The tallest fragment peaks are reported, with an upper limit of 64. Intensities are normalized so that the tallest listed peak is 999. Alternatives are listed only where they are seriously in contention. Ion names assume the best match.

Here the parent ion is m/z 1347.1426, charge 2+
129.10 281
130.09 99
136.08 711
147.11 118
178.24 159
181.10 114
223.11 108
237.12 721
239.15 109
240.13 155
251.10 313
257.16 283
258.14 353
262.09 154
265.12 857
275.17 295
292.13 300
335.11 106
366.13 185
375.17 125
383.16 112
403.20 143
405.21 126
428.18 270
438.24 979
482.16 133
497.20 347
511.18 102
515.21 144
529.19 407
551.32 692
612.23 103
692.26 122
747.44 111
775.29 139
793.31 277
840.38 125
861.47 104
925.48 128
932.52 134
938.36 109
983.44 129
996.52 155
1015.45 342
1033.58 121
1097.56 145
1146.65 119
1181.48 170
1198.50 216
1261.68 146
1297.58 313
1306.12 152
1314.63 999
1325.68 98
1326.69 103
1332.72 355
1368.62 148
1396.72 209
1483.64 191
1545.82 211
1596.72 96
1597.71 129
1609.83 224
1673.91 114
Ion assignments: {"147.11": "y1 +K", "275.17": "y2 +Q", "438.24": "y3 +Y", "551.32": "y4 +I", "925.48": "y7 +NM(+15.99)I", "996.52": "y8 +A", "1097.56": "y9 +T", "1325.68": "y11 +DL", "1396.72": "y12 +A", "1609.83": "y14 +NV", "265.12": "b2 +TY", "428.18": "b3 +Y", "515.21": "b4 +S", "793.31": "b6 +YD", "1198.50": "b9 +YKN", "1297.58": "b10 +V", "1368.62": "b11 +A", "1483.64": "b12 +D", "1596.72": "b13 +L", "1015.45": "b17++", "129.10": "y1-H2O", "130.09": "y1-NH3", "257.16": "y2-H2O", "258.14": "y2-NH3", "747.44": "y6-CH4SO", "932.52": "y8-CH4SO", "1033.58": "y9-CH4SO", "1146.65": "y10-CH4SO", "1261.68": "y11-CH4SO", "1332.72": "y12-CH4SO", "1545.82": "y14-CH4SO", "497.20": "b4-H2O", "775.29": "b6-H2O", "938.36": "b7-H2O", "1181.48": "b9-NH3", "840.38": "b14-H2O++", "237.12": "a2", "223.11": "int YS-CO", "251.10": "int YS", "262.09": "int NM(+15.99)", "292.13": "int YQ", "366.13": "int SYD", "375.17": "int NM(+15.99)I", "405.21": "int IYQ", "529.19": "int YSYD", "136.08": "Imm-Y", "1326.69": "y11 M+1"}
Putative peptide: TYYSYDYKNVADLTANM(+15.99)IIYQK (high)
Elemental formula: C123H181N27O39S
Calculated monoisotopic mass: 2692.2731 Da
Share of listed intensity explained: 80%

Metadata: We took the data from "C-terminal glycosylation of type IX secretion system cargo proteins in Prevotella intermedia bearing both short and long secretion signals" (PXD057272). Derived from Prevotella intermedia ATCC 25611 = DSM 20706. Recorded for this sample: strain: ATCC 25611; medium: brain-heart infusion and tryptic soy broth with hemin, vitamin K and cysteine; time: 24 h growth. Protease: trypsin. The spectra were recorded on Orbitrap Fusion Lumos.